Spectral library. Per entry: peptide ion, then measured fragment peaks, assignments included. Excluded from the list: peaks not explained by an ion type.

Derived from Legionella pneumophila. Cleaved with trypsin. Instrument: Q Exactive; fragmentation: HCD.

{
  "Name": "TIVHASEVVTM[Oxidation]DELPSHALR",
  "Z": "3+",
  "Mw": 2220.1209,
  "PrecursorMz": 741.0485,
  "mz": [102.055,110.072,157.097,167.081,173.128,175.119,185.092,187.144,199.071,201.123,209.103,209.139,215.139,217.082,231.080,237.134,245.077,248.653,249.090,263.069,288.119,288.203,308.171,314.207,316.149,340.695,359.240,364.117,387.187,392.111,397.237,419.226,423.271,425.177,451.266,452.753,463.185,493.160,494.308,496.299,510.280,519.287,522.303,583.330,592.789,609.335,636.646,641.312,643.314,650.316,662.373,663.357,680.384,720.366,738.378,793.467,809.452,819.436,837.446,885.938,904.500,918.504,922.512,936.515,954.467,1004.000,1019.553,1037.535,1120.574,1184.571,1221.620,1285.619,1299.623,1364.663,1384.690,1428.668,1541.751],
  "intensity": [2,11,2,2,1,9,3,17,1,2,5,2,16,2,2,7,5,4,5,6,2,4,3,2,2,19,7,13,3,5,5,2,3,2,9,2,3,7,2,5,2,2,9,7,3,3,3,1,4,2,2,2,100,4,12,19,2,2,26,4,3,2,8,22,3,2,6,13,4,4,4,5,1,2,2,3,2],
  "assignment": ["immonium E","immonium H","int PS-CO","int PS-H2O","int VT-CO","y1","int PS","a2","int SE-H2O","int VT","int HA","int VH-CO","b2","int SE","int TM[Oxidation]-H2O","int VH","int DE","y4++","int TM[Oxidation]","int M[Oxidation]D","int ASE","y2","int VHA","b3","int SEV","y6++","y3","int TM[Oxidation]D","int ASEV","int M[Oxidation]DE","y7++","b8++","a4","int HASE","b4","y8-H2O++","int VTM[Oxidation]D","int TM[Oxidation]DE","a5","y4","b10-H2O++","b10++","b5","y5","y10++","b6","y17+++","b12-H2O++","y11++","b12++","y6-H2O","y6-NH3","y6","b7-H2O","b7","y7","a8","b8-H2O","b8","y16++","y8-H2O","b9-H2O","y8","b9","y17++","y18++","b10-H2O","y9","y10-CH4SO","y10","y11-CH4SO","y11","b12","b13-CH4SO","y12","b13","b14"]
}
How sure: secure, 99%

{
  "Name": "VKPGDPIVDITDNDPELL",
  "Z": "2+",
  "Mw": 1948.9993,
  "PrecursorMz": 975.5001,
  "mz": [132.102,211.144,228.171,245.186,270.108,310.212,340.187,342.129,398.203,425.239,446.152,453.270,455.214,471.281,480.245,497.272,538.323,579.314,707.409,740.369,806.478,844.907,853.418,921.504,1034.588,1135.635,1250.661,1364.705,1462.714,1479.735,1705.827,1722.848],
  "intensity": [9,14,58,34,26,14,79,26,8,16,22,13,10,100,19,41,8,28,24,20,27,8,24,26,26,12,13,18,11,76,8,9],
  "assignment": ["y1","b2-NH3","b2","y2","int PGD","int PIV","int PEL","int DPE","int KPGD","int DPIV","int TDND","y4-H2O","int DPEL","y4","b5-NH3","b5","int PIVDI","int PGDPIV","b7","b14++","b8","b16-NH3++","b16++","b9","b10","b11","b12","b13","b14-NH3","b14","b16","y16"]
}
How sure: probable, 90%

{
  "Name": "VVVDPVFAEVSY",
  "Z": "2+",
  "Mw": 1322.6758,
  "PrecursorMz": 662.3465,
  "mz": [102.056,120.081,136.076,171.149,182.082,199.145,251.103,269.114,300.155,312.156,314.172,344.197,348.156,368.182,411.225,413.240,415.234,447.224,459.225,510.293,544.278,609.362,643.346,756.430,827.469,956.511],
  "intensity": [10,56,51,43,100,40,7,83,7,10,5,11,13,6,5,8,11,6,5,8,22,12,16,11,9,16],
  "assignment": ["immonium E","immonium F","immonium Y","a2","y1","b2","y2-H2O","y2","int AEV","int VDP","int VVD","int PVF","int FAE","y3","int VVDP","b4","int PVFA","int VFAE","int DPVF","b5","int PVFAE","b6","int PVFAEV","b7","b8","b9"]
}
How sure: secure, 99%